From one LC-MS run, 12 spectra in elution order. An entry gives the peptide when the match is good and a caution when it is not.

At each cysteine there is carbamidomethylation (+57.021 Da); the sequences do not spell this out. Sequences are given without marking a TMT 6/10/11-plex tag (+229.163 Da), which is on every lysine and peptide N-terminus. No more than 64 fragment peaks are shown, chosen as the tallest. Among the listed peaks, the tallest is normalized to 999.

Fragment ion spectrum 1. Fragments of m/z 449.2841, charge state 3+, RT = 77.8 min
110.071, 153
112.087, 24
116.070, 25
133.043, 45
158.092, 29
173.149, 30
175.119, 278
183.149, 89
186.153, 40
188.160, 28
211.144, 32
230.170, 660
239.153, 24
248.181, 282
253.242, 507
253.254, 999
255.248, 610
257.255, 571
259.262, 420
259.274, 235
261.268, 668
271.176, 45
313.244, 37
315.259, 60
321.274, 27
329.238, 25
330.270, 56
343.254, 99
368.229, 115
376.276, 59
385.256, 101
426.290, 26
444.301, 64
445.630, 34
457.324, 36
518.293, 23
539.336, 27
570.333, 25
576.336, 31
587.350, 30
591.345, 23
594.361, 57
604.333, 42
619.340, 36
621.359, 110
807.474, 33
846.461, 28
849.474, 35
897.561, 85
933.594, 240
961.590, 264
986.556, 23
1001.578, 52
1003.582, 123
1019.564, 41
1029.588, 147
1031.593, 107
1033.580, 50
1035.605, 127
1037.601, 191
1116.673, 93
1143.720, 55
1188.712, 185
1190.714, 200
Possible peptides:
#1 LTCKPIR (0.90)
Peak identities: {"175.119": "y1", "385.256": "y3", "1003.582": "y6", "343.254": "b1", "444.301": "b2", "604.333": "b3", "961.590": "b4", "158.092": "y1-NH3", "271.176": "y2-NH3", "368.229": "y3-NH3", "986.556": "y6-NH3", "426.290": "b2-H2O", "315.259": "a1", "576.336": "a3", "933.594": "a4", "112.087": "imm R-NH3", "133.043": "imm C(cam)", "230.170": "tag ion"}

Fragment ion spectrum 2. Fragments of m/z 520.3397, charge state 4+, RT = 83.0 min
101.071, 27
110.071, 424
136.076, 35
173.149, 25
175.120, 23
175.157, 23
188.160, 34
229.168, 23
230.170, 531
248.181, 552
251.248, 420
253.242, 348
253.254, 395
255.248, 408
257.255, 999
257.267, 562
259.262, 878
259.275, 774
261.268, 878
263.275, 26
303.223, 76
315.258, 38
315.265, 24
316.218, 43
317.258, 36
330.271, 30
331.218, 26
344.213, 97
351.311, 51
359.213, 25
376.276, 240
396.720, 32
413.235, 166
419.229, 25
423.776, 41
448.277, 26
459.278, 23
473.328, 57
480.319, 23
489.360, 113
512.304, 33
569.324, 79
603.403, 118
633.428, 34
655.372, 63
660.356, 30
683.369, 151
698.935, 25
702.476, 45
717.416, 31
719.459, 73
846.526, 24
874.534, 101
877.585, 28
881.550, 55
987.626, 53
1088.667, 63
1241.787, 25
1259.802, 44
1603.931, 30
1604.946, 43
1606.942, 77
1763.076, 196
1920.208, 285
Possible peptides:
#1 TKGEITISGKK (0.90)
Peak identities: {"376.276": "y1", "877.585": "y4", "331.218": "b1", "874.534": "b4", "987.626": "b5", "1088.667": "b6", "303.223": "a1", "230.170": "tag ion"}

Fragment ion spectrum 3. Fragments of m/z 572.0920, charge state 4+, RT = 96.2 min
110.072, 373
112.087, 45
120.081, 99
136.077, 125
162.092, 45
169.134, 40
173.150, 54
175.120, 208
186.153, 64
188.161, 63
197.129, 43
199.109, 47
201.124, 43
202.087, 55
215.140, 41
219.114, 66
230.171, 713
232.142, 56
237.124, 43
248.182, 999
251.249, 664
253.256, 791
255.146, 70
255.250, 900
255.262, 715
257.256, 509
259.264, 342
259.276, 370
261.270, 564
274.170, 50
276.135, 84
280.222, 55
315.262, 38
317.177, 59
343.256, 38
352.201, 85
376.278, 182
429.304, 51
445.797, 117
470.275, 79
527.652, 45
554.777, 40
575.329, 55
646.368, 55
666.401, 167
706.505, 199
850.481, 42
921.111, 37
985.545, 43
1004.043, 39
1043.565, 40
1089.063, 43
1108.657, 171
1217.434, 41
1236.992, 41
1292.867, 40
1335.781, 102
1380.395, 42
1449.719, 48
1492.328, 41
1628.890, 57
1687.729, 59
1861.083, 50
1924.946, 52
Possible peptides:
#1 KFPYGGLNAGRPVTPPR (0.90)
Peak identities: {"175.120": "y1", "470.275": "y4", "666.401": "y6", "646.368": "y13++", "1108.657": "b6", "1335.781": "b8", "255.146": "y2-NH3", "352.201": "y3-NH3", "850.481": "b12-NH3++", "706.505": "a2", "112.087": "imm R-NH3", "120.081": "imm F", "136.077": "imm Y", "230.171": "tag ion"}

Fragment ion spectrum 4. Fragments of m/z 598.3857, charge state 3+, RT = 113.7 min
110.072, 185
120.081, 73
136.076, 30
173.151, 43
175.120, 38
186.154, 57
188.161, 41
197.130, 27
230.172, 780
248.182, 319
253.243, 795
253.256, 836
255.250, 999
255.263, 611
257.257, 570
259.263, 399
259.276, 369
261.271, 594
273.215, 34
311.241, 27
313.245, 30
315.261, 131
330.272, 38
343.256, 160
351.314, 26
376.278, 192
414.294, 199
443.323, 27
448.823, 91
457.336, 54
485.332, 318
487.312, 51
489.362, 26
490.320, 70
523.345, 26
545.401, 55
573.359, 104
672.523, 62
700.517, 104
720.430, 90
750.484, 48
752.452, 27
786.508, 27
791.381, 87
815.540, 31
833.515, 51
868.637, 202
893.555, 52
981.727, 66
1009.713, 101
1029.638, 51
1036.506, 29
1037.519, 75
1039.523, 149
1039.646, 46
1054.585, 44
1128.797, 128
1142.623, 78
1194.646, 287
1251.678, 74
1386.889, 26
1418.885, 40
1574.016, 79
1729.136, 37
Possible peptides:
#1 IKPVLFM(ox)NK (0.90)
Peak identities: {"376.278": "y1", "490.320": "y2", "343.256": "b1", "700.517": "b2", "448.823": "b4++", "573.359": "y3-CH4SO", "720.430": "y4-CH4SO", "833.515": "y5-CH4SO", "1029.638": "y7-CH4SO", "1386.889": "y8-CH4SO", "315.261": "a1", "672.523": "a2", "120.081": "imm F", "230.172": "tag ion"}

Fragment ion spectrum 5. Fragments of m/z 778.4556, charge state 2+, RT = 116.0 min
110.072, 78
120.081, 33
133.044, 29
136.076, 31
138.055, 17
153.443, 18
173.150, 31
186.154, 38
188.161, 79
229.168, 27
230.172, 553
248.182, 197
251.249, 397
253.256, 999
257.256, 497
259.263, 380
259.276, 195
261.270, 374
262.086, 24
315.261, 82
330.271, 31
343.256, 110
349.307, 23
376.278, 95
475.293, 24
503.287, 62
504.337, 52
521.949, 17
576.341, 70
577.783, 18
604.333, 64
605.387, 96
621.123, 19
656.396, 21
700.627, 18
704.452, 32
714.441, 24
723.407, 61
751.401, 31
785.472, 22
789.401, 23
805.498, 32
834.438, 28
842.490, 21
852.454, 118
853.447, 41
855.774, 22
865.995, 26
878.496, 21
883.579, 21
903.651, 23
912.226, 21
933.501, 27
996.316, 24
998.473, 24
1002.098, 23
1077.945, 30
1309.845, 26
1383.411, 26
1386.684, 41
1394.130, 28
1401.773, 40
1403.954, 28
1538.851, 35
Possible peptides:
#1 LCTFTVTQK (0.99)
Peak identities: {"376.278": "y1", "504.337": "y2", "605.387": "y3", "704.452": "y4", "805.498": "y5", "343.256": "b1", "503.287": "b2", "604.333": "b3", "751.401": "b4", "852.454": "b5", "834.438": "b5-H2O", "933.501": "b6-H2O", "315.261": "a1", "475.293": "a2", "576.341": "a3", "723.407": "a4", "120.081": "imm F", "133.044": "imm C(cam)", "230.172": "tag ion"}

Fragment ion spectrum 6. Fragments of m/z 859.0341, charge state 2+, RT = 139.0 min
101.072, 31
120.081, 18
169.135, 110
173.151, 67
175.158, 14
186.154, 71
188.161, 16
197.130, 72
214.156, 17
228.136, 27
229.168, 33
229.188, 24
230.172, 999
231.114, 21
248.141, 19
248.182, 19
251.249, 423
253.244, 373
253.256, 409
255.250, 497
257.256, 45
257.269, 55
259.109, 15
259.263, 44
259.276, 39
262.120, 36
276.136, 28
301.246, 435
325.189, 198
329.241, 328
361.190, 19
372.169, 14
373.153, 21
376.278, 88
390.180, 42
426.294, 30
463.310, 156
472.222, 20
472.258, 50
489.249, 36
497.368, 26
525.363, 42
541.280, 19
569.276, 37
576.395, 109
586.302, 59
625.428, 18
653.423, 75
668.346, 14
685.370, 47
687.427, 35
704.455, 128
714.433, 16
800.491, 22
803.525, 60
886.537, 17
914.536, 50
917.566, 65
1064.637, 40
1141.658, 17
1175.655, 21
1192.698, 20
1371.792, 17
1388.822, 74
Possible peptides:
#1 VPVQFNVQLSK (0.99)
Peak identities: {"376.278": "y1", "463.310": "y2", "576.395": "y3", "704.455": "y4", "803.525": "y5", "917.566": "y6", "1064.637": "y7", "1192.698": "y8", "1388.822": "y10", "329.241": "b1", "426.294": "b2", "525.363": "b3", "653.423": "b4", "800.491": "b5", "914.536": "b6", "1141.658": "b8", "687.427": "y4-NH3", "1371.792": "y10-NH3", "301.246": "a1", "497.368": "a3", "625.428": "a4", "886.537": "a6", "325.189": "int PVQ", "361.190": "int FNV", "390.180": "int QFN", "472.258": "int PVQF", "489.249": "int VQFN", "586.302": "int PVQFN", "685.370": "int PVQFNV", "101.072": "imm Q", "120.081": "imm F", "230.172": "tag ion"}

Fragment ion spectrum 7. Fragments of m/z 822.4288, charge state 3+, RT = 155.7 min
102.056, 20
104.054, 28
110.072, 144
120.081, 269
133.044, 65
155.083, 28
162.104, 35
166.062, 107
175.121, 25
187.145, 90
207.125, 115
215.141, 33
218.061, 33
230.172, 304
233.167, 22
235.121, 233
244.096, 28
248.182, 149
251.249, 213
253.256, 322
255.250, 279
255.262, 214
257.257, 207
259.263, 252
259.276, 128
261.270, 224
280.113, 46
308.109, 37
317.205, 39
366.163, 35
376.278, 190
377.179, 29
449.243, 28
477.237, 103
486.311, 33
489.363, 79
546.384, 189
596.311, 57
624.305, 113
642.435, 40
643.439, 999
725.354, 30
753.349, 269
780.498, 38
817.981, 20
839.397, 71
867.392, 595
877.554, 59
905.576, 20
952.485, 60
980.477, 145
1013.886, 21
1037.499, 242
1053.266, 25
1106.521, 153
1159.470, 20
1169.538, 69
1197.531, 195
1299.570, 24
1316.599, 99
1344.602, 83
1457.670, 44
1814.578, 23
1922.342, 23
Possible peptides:
#1 SCFENIGCFLMPHPGLK (0.99)
Peak identities: {"376.278": "y1", "489.363": "y2", "546.384": "y3", "643.439": "y4", "780.498": "y5", "877.554": "y6", "317.205": "b1", "477.237": "b2", "624.305": "b3", "753.349": "b4", "867.392": "b5", "980.477": "b6", "1037.499": "b7", "1197.531": "b8", "1344.602": "b9", "449.243": "a2", "596.311": "a3", "725.354": "a4", "839.397": "a5", "952.485": "a6", "1169.538": "a8", "1316.599": "a9", "155.083": "int PG", "207.125": "int PH-CO", "218.061": "int GC", "235.121": "int PH", "244.096": "int EN", "280.113": "int CF-CO", "308.109": "int CF", "366.163": "int MPH", "102.056": "imm E", "104.054": "imm M", "110.072": "imm H", "120.081": "imm F", "133.044": "imm C(cam)", "230.172": "tag ion"}

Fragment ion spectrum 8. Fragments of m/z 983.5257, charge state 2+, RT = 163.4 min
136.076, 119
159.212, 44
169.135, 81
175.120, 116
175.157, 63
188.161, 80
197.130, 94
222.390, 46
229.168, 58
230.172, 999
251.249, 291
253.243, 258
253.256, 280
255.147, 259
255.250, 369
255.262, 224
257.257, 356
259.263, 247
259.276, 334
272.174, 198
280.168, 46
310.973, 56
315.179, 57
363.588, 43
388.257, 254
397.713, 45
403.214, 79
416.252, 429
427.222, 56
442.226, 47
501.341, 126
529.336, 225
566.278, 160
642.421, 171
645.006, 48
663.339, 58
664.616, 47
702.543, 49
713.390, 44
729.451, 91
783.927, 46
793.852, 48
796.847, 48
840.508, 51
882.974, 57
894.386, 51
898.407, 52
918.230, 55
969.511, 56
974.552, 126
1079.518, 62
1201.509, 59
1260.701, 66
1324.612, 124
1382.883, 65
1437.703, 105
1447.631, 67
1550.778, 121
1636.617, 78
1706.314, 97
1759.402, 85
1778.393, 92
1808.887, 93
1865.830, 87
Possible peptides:
#1 WIISASSPVTEYMPR (0.99)
Peak identities: {"175.120": "y1", "272.174": "y2", "403.214": "y3", "566.278": "y4", "1079.518": "y9", "1324.612": "y12", "1437.703": "y13", "1550.778": "y14", "416.252": "b1", "529.336": "b2", "642.421": "b3", "729.451": "b4", "974.552": "b7", "255.147": "y2-NH3", "388.257": "a1", "501.341": "a2", "427.222": "int PVTE", "136.076": "imm Y", "230.172": "tag ion"}

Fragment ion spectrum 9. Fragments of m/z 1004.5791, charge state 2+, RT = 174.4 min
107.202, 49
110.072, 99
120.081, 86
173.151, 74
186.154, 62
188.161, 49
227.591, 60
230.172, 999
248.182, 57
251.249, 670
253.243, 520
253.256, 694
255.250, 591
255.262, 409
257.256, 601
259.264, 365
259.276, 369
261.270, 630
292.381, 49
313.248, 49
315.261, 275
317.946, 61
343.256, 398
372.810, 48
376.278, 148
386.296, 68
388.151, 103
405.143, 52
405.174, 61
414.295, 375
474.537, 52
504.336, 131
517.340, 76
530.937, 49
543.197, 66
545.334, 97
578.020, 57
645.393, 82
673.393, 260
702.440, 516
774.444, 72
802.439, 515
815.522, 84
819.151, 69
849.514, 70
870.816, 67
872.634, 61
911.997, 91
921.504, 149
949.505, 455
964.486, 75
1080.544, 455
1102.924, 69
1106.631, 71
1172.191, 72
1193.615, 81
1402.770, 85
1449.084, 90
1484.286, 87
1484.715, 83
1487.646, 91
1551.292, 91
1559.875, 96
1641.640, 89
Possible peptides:
#1 LAMQEFMILPTGAK (0.99)
Peak identities: {"376.278": "y1", "504.336": "y3", "702.440": "y5", "815.522": "y6", "343.256": "b1", "414.295": "b2", "545.334": "b3", "673.393": "b4", "802.439": "b5", "949.505": "b6", "1080.544": "b7", "315.261": "a1", "386.296": "a2", "517.340": "a3", "774.444": "a5", "921.504": "a6", "120.081": "imm F", "230.172": "tag ion"}

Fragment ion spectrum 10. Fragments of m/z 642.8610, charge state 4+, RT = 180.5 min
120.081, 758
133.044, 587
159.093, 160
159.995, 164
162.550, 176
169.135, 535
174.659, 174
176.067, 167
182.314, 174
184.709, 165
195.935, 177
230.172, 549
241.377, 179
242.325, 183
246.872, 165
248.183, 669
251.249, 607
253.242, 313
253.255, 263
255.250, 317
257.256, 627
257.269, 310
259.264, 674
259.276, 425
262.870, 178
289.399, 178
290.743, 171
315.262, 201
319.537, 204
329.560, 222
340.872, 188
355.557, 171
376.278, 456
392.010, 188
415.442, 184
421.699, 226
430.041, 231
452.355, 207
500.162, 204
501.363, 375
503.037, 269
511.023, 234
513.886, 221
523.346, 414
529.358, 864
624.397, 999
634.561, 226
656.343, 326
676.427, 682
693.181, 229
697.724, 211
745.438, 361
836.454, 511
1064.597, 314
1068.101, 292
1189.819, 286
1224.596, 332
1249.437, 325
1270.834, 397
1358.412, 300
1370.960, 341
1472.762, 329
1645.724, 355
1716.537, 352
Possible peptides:
#1 LSVFCNNQLILGCPVTFK (0.90)
Peak identities: {"376.278": "y1", "523.346": "y2", "624.397": "y3", "529.358": "b3", "676.427": "b4", "836.454": "b5", "315.262": "a1", "501.363": "a3", "120.081": "imm F", "133.044": "imm C(cam)", "230.172": "tag ion"}

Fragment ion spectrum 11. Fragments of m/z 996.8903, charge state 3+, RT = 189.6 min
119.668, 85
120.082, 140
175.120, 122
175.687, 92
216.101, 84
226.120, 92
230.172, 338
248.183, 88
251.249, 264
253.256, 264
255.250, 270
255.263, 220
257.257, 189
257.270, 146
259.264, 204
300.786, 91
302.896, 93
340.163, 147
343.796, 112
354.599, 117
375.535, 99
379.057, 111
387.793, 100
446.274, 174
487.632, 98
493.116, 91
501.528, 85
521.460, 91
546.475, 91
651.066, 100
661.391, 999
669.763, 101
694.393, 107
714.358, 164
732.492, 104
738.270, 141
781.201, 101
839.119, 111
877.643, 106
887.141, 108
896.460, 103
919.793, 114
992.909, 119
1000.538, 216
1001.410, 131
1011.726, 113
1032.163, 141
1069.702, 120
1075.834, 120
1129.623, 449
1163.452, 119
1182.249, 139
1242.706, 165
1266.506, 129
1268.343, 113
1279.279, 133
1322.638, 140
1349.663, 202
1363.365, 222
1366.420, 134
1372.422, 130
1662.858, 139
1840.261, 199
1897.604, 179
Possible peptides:
#1 FGINPQNVVLYGQSIGTVPTIDLASR (0.60)
Peak identities: {"175.120": "y1", "446.274": "y4", "1129.623": "y11", "1242.706": "y12", "661.391": "b4", "1000.538": "b7", "340.163": "int NPQ", "120.082": "imm F", "230.172": "tag ion"}

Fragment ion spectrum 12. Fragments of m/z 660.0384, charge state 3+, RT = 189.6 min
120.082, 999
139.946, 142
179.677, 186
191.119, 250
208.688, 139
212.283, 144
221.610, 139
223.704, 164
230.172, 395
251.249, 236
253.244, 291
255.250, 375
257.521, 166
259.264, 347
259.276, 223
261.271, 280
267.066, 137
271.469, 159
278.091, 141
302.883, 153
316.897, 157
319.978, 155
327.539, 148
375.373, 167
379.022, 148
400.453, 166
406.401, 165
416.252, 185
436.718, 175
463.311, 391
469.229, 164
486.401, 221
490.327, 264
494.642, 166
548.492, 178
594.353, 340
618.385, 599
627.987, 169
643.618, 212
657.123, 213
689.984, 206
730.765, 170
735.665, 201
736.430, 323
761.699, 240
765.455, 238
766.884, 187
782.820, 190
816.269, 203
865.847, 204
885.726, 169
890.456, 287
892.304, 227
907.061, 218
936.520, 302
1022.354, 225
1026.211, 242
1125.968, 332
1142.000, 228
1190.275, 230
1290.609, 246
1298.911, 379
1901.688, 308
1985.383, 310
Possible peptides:
#1 LFQFSTAFAAAMSK (0.90)
Peak identities: {"463.311": "y2", "594.353": "y3", "736.430": "y5", "490.327": "b2", "618.385": "b3", "765.455": "b4", "120.082": "imm F", "230.172": "tag ion"}

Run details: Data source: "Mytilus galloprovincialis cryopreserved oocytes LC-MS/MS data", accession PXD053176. Derived from Mytilus galloprovincialis. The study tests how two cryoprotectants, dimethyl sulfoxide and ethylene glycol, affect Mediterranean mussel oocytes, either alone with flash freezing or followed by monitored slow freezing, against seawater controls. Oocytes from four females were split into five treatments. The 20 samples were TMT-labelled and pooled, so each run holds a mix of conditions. Conditions of this sample: material: oocytes; multiplexed conditions: seawater control, DMSO 1.5 M, ethylene glycol 1.5 M, each cryoprotectant with flash freezing or monitored slow freezing; fraction: 8. The protease used was trypsin. MS used: LTQ Orbitrap Elite.